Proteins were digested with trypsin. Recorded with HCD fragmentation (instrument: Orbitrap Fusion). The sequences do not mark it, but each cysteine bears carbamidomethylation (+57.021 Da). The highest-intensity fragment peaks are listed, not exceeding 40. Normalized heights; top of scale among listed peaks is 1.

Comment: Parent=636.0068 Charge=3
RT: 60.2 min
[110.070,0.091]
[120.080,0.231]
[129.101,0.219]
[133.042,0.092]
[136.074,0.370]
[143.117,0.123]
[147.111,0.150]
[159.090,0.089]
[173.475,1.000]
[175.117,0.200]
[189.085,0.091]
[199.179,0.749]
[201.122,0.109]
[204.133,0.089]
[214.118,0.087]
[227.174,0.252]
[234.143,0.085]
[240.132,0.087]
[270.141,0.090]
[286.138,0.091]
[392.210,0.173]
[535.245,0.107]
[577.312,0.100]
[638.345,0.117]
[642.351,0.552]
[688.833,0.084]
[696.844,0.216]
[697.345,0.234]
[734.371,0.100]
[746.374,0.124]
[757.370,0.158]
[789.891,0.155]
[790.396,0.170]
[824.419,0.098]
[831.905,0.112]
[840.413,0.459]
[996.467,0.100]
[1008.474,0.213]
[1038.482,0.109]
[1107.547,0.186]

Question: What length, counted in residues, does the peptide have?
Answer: The peptide has 18 residues.

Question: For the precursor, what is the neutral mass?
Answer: 1904.999 Da; that is (m/z − 1.00728) times 3.

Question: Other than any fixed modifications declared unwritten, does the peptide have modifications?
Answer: No, none.

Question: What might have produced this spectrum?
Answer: LITSVGEVVNHDPVVGDR [99%]

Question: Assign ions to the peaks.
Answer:
- 110.070: H immonium
- 175.117: y1
- 189.085: TS internal
- 199.179: a2
- 214.118: VN internal
- 227.174: b2
- 286.138: VGE internal
- 642.351: y6
- 696.844: y13++
- 697.345: y13++ M+1
- 746.374: y14++
- 757.370: y7
- 789.891: y15++
- 790.396: y15++ M+1
- 831.905: y16-NH3++
- 840.413: y16++
- 1008.474: y9
- 1107.547: y10

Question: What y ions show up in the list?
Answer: y1, y6, y7, y9, y10, y13, y14, y15 and y16.

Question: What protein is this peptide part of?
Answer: Alpha-1,4 glucan phosphorylase (H4Q32_010959, A0ABQ8LXA3), residues 623 to 640; number of other genes with the same peptide: 1.

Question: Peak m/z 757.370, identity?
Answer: Peak at m/z 757.370, assigned y7: the last 7 residues (DPVVGDR), charge 1+.